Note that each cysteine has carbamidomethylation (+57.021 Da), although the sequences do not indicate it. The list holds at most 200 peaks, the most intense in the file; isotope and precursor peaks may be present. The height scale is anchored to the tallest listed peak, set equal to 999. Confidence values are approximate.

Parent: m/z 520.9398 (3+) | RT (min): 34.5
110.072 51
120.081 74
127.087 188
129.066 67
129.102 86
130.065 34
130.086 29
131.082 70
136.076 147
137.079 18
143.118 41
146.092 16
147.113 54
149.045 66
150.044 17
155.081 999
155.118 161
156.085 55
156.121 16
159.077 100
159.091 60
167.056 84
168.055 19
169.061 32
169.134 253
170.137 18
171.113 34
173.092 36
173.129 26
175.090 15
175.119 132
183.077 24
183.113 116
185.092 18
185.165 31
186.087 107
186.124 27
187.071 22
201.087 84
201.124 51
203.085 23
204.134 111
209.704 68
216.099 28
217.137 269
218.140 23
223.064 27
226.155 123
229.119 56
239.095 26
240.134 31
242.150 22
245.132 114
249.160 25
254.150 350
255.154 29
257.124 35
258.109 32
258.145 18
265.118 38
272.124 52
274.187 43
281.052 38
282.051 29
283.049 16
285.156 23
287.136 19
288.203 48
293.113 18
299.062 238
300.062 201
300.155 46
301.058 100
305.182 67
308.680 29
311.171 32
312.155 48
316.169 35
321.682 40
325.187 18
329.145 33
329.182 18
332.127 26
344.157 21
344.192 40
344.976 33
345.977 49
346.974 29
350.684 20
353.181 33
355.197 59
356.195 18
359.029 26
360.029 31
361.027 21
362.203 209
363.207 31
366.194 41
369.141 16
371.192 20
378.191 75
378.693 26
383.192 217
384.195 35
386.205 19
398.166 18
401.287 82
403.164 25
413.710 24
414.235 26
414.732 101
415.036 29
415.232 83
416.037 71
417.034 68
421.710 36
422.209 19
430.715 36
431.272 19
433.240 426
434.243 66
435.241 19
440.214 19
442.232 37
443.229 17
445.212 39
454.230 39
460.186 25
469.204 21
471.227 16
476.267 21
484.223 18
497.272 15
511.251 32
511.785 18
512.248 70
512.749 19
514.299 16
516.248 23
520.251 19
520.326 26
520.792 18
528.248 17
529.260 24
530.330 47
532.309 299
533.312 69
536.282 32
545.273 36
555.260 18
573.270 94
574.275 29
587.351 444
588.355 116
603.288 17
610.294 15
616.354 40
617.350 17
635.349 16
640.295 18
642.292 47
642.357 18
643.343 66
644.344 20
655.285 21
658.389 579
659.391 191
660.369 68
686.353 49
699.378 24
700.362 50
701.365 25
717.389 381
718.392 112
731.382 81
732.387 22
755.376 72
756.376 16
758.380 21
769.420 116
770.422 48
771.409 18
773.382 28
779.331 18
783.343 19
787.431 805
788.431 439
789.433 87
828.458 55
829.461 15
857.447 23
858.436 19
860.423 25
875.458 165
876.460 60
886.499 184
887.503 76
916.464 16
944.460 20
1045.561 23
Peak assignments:
147.113  y1
204.134  y2
305.182  y3
362.203  y4
433.240  y5
532.309  y6
660.369  y7
717.389  y8
875.458  y10
1045.561  y12
245.132  b2
316.169  b3
445.212  b4
516.248  b5
573.270  b6
686.353  b7
773.382  b8
129.102  y1-H2O
130.086  y1-NH3
186.124  y2-H2O
344.192  y4-H2O
173.092  y4-NH3++
514.299  y6-H2O
258.145  y6-NH3++
642.357  y7-H2O
643.343  y7-NH3
321.682  y7-H2O++
699.378  y8-H2O
700.362  y8-NH3
350.684  y8-NH3++
386.205  y9-NH3++
857.447  y10-H2O
858.436  y10-NH3
555.260  b6-H2O
755.376  b8-H2O
217.137  a2
545.273  a6
216.099  internal SAG
242.150  internal AGL
257.124  internal AGQ
258.109  internal EAG
272.124  internal AEA
285.156  internal GQV
287.136  internal AGTG
329.145  internal AEAG
329.182  internal AGLS
332.127  internal MAE
344.157  internal SAGQ
356.195  internal AGQV
371.192  internal EAGL
403.164  internal MAEA
218.140  a2 M+1
363.207  y4 M+1
434.243  y5 M+1
533.312  y6 M+1
574.275  b6 M+1
644.344  y7-NH3 M+1
701.365  y8-NH3 M+1
718.392  y8 M+1
756.376  b8-H2O M+1
876.460  y10 M+1
Hits:
#1 LMAEAGLSAGQVAGTGK: 99%
Theoretical neutral mass: 1559.7977 Da
Error: -0.1 ppm
Share of listed intensity explained: 27%
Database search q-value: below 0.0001
Protein's organism: Cupriavidus necator
Order not fixed by the main ion series: L1-M2

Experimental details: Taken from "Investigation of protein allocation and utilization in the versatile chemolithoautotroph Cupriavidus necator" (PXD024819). The sample comes from Cupriavidus necator H16. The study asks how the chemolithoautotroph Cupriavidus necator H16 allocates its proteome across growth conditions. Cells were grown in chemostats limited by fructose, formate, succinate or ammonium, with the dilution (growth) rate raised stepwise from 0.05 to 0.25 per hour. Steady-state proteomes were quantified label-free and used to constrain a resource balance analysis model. Recorded for this sample: strain: H16 (DSM 428); genome: GCA_000009285.2; material: whole cells; setting: chemostat steady state; medium: minimal medium, ammonium limitation (fructose carbon source); dilution rate: 0.20 per hour. Proteins were proteolysed with trypsin. Instrument = Q Exactive HF; fragmentation = HCD.